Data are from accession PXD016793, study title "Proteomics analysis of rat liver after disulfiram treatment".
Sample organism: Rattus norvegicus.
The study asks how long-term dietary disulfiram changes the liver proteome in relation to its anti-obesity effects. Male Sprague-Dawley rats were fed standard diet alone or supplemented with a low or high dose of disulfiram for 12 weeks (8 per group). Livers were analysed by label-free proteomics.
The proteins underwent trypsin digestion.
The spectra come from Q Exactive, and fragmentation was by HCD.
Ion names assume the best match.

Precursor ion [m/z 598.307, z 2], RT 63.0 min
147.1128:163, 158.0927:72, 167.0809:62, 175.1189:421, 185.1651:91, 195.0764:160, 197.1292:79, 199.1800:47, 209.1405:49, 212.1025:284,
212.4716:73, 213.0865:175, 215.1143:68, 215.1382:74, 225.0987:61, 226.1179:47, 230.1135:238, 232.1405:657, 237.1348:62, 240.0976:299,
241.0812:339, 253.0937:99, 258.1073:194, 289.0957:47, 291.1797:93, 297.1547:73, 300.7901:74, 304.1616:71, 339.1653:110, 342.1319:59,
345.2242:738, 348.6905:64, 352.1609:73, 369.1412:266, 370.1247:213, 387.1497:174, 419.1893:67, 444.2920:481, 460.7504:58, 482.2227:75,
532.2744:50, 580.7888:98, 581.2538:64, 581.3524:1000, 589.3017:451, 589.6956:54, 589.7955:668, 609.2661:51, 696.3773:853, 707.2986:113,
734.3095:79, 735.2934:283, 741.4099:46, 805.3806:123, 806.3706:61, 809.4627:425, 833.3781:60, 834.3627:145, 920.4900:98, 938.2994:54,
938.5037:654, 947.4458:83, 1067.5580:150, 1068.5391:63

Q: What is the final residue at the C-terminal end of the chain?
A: R, that is, arginine.

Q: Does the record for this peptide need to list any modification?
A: No modifications to list.

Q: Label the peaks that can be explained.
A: 175.1189 [y1]; 232.1405 [y2]; 345.2242 [y3]; 444.2920 [y4]; 581.3524 [y5]; 291.1797 [y5++]; 696.3773 [y6]; 348.6905 [y6++]; 809.4627 [y7]; 938.5037 [y8]; 258.1073 [b2]; 387.1497 [b3]; 158.0927 [y1-NH3]; 215.1143 [y2-NH3]; 920.4900 [y8-H2O]; 460.7504 [y8-H2O++]; 240.0976 [b2-H2O]; 241.0812 [b2-NH3]; 369.1412 [b3-H2O]; 370.1247 [b3-NH3]; 482.2227 [b4-H2O]; 734.3095 [b6-H2O]; 735.2934 [b6-NH3]; 833.3781 [b7-H2O]; 834.3627 [b7-NH3]; 947.4458 [b8-NH3]; 230.1135 [a2]; 589.3017 [parent-H2O++]; 589.7955 [parent-NH3++]; 209.1405 [int. HV-CO]; 225.0987 [int. DH-CO]; 237.1348 [int. HV]; 253.0937 [int. DH]; 352.1609 [int. DHV]

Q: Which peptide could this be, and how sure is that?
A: QEEIDHVIGR - high, 99%

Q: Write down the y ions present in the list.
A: y1, y2, y3, y4, y5, y6, y7 and y8.

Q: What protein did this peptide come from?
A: Cytochrome P450 2C13, male-specific (Cyp2c13, P20814), residues 324 to 333; the same sequence is also encoded elsewhere (other genes: 5).

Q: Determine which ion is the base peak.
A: You are looking at y5 at m/z 581.3524, which corresponds to the last 5 residues (HVIGR), charge 1+.